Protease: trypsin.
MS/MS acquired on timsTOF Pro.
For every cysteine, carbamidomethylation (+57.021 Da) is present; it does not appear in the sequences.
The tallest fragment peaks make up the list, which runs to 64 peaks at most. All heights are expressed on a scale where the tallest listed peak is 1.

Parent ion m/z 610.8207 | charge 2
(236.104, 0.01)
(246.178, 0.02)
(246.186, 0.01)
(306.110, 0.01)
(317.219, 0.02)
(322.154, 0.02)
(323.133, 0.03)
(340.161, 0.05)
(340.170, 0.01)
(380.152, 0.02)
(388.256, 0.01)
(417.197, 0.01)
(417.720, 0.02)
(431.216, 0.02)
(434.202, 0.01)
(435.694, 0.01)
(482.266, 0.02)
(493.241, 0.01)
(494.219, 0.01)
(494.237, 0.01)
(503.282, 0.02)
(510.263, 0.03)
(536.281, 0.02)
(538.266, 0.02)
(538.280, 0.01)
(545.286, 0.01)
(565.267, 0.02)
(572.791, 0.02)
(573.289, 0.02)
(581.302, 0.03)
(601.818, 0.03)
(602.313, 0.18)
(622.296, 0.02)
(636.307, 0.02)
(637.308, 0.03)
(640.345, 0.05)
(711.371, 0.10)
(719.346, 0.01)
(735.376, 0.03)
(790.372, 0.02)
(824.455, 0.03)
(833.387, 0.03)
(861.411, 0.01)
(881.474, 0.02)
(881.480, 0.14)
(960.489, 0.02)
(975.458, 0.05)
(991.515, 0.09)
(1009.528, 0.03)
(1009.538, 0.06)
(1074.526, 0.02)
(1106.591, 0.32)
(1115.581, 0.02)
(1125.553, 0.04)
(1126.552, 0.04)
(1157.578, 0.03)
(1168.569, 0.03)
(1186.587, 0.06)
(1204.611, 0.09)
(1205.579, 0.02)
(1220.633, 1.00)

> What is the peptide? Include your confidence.
- NPQGLAHDAAVK [0.99]

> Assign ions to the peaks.
y2+ +VK at 246.178; y3+ +A at 317.219; y4+ +A at 388.256; y5+ +D at 503.282; y6+ +H at 640.345; y7+ +A at 711.371; y8+ +L at 824.455; y9+ +G at 881.480; y10+ +Q at 1009.538; y11+ +P at 1106.591; b3+ +NPQ at 340.161; b5+ +GL at 510.263; b6+ +A at 581.302; b8+ +HD at 833.387; b8++ at 417.197; b10+ +AA at 975.458; b11+ +V at 1074.526; y10-H2O+ at 991.515; y11-NH3++ at 545.286; b3-H2O+ at 322.154; b3-NH3+ at 323.133; b4-NH3+ at 380.152; b5-NH3+ at 493.241; parent-H2O++ at 601.818; parent-NH3++ at 602.313; parent+ at 1220.633